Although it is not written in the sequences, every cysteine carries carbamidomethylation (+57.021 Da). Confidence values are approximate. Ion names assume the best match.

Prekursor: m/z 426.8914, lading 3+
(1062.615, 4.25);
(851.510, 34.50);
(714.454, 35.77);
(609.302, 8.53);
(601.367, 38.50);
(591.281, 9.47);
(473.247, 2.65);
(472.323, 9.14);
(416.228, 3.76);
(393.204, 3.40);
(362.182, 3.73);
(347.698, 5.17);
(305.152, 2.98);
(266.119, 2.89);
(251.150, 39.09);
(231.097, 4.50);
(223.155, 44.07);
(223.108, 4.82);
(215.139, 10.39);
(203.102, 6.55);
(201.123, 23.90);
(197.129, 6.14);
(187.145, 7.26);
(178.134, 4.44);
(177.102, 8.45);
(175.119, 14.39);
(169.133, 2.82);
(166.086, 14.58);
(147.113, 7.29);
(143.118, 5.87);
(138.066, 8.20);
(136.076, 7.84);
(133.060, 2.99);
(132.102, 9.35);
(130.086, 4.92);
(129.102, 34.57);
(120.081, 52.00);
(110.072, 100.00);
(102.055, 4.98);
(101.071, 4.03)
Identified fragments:
147.113 y1 +K
609.302 y5
305.152 y5(2+)
201.123 b2 +SL
129.102 y1-H2O
130.086 y1-NH3
591.281 y5-H2O
101.071 imm. Q
Candidate: SLQDLIDSLM[Oxidation]K
Assignment confidence: 90%
Calculated monoisotopic mass: 1277.6537 Da | Precursor mass error: -1.0 ppm | Explained intensity: 16% | Bond coverage: 3 of 10 | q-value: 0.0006 | From protein: Testis expressed gene 21 (Tex21, Q9R0U9) | Protein positions: 134-144 | Taxon: Mus musculus | Order not fixed by the main ion series: S1-L2, Q3-I6, D7-M10

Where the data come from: Sample: Mus musculus. Experimental condition: strain: NOD; material: pancreatic islets. The proteins were cleaved with trypsin. Data were collected on timsTOF. Where isotope peaks gave a fragment's charge, it was converted to its singly charged m/z.